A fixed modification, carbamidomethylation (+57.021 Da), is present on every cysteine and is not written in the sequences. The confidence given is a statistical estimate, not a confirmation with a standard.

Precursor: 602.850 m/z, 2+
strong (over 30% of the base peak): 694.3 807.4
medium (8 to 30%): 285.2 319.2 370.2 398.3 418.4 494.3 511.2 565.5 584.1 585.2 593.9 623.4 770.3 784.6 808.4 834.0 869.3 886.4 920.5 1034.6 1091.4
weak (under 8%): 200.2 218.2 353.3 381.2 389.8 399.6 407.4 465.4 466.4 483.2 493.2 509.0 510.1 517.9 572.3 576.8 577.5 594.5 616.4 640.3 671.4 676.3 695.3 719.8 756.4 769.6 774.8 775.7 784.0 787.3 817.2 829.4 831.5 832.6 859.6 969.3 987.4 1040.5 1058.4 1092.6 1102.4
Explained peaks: 218.2 [y2] | 285.2 [b3] | 319.2 [y3] | 370.2 [a4] | 381.2 [b4-NH3] | 398.3 [b4] | 418.4 [y4] | 483.2 [a5] | 493.2 [b5-H2O] | 494.3 [b5-NH3] | 511.2 [b5] | 517.9 [y9++] | 565.5 [y5] | 593.9 [p-H2O++] | 623.4 [b6-NH3] | 640.3 [b6] | 676.3 [y6-H2O] | 694.3 [y6] | 695.3 [y6 M+1] | 770.3 [b7-NH3] | 787.3 [b7] | 807.4 [y7] | 808.4 [y7 M+1] | 869.3 [b8-NH3] | 886.4 [b8] | 920.5 [y8] | 987.4 [b9] | 1034.6 [y9] | 1040.5 [b10-H2O] | 1091.4 [y10] | 1092.6 [y10 M+1]
ID: IGNLLEFVTAK
Estimated confidence: very high
Chemical formula: C56H93N13O16 | Theoretical neutral mass: 1203.6863 Da | Intensity explained: 79% | Bonds covered: 9 of 10 | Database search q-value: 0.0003

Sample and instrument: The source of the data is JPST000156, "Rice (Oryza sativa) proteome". Sample organism: Oryza sativa. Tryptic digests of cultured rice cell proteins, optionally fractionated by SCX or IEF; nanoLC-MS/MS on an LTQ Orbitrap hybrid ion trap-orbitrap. Experimental condition: material: undifferentiated cultured cells; extract: tryptic digest. Proteolytic enzyme: trypsin. Spectrometer: LTQ Orbitrap. Fragments were measured at unit resolution, so match them within 0.5 m/z.